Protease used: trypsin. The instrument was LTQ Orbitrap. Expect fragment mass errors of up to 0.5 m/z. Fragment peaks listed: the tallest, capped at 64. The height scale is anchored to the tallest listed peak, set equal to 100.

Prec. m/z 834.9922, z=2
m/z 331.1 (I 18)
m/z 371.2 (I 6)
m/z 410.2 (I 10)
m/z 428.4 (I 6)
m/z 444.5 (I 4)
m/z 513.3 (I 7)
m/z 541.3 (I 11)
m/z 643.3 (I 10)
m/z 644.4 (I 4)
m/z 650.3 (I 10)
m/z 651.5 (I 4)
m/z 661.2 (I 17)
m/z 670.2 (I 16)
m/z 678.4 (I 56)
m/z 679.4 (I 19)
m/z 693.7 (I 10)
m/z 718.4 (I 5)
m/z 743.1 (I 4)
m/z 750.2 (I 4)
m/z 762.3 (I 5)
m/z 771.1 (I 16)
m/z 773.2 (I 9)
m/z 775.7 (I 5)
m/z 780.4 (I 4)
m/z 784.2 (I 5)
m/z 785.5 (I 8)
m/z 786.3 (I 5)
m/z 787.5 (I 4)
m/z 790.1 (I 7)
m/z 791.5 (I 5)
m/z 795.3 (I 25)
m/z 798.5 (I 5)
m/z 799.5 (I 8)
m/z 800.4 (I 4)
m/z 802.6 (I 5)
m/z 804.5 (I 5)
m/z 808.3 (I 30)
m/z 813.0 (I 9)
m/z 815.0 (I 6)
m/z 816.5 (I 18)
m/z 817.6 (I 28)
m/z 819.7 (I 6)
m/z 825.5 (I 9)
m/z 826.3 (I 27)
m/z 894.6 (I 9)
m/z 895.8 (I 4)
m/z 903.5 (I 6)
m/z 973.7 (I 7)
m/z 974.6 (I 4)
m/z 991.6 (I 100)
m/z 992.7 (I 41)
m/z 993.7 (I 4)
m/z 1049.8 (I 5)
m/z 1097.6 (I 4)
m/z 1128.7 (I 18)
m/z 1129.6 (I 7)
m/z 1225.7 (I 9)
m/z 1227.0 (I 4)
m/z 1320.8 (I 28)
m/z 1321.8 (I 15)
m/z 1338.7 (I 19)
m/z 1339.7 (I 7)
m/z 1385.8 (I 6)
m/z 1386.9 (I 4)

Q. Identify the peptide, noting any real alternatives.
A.
  (+57.02)-LISGIHPPPQKLPSK (0.90)

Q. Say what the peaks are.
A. 331.1 [y3]; 371.2 [b3]; 410.2 [b4-H2O]; 428.4 [b4]; 513.3 [a5]; 541.3 [b5]; 650.3 [a6 or y12^2]; 670.2 [b12^2]; 678.4 [b6]; 679.4 [b6 13C]; 693.7 [y13^2]; 780.4 [y7-NH3]; 826.3 [parent-H2O^2]; 894.6 [y8]; 895.8 [y8 13C]; 973.7 [y9-H2O]; 991.6 [y9]; 992.7 [y9 13C]; 1097.6 [b10]; 1128.7 [y10]; 1129.6 [y10 13C]; 1225.7 [b11]; 1320.8 [b12-H2O]; 1338.7 [b12]; 1339.7 [b12 13C]; 1385.8 [y13]; 1386.9 [y13 13C]

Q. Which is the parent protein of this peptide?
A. PDZ domain-containing protein 8 (Pdzd8, B9EJ80), residues 539 to 553.

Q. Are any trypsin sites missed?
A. 1, on the C-terminal side of K11.

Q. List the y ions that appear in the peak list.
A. y3, y8, y9, y10 and y13.

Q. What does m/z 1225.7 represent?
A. m/z: 1225.7 | Ion: b11 | Description: the first 11 residues (LISGIHPPPQK), charge 1+